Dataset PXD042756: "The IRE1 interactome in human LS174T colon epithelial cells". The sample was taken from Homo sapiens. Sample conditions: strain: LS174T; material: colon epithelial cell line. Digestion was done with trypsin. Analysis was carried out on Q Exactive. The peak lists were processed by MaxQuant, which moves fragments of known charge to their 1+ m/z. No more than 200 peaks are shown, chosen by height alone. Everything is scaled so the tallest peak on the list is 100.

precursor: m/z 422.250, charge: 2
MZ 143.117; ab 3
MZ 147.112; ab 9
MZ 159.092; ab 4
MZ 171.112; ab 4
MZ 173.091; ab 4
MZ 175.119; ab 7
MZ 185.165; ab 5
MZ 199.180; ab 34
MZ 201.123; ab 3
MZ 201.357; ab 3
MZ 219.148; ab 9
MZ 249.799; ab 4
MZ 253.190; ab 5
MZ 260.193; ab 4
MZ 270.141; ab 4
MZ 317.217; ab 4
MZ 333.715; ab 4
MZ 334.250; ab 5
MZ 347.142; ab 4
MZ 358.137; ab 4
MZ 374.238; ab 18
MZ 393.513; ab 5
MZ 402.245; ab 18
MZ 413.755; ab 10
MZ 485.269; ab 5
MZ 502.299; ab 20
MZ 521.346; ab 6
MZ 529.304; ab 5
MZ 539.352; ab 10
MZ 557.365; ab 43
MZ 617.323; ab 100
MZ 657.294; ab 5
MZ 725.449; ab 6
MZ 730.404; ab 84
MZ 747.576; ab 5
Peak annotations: 617.32 y6 | 730.40 y7 | 199.18 a2 | 502.30 y5 | 374.24 y4 | 147.11 y1 | 485.27 y5-NH3 | 358.14 internal-DQGG | 260.19 y2 | 317.22 y3 | 171.11 internal-GL | 143.12 internal-GL-CO
Candidate peptides:
- ILDQGGLK	99%
Modified residues: none | Molecular formula: C37H66N10O12 | Theoretical neutral mass: 842.4862 Da | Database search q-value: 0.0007 | Protein: Villin-1 (VIL1, P09327) | Location: 287-294 | Taxon: Homo sapiens | Precursor neutral mass: 842.485 Da | Cleavage: one end was not made by the enzyme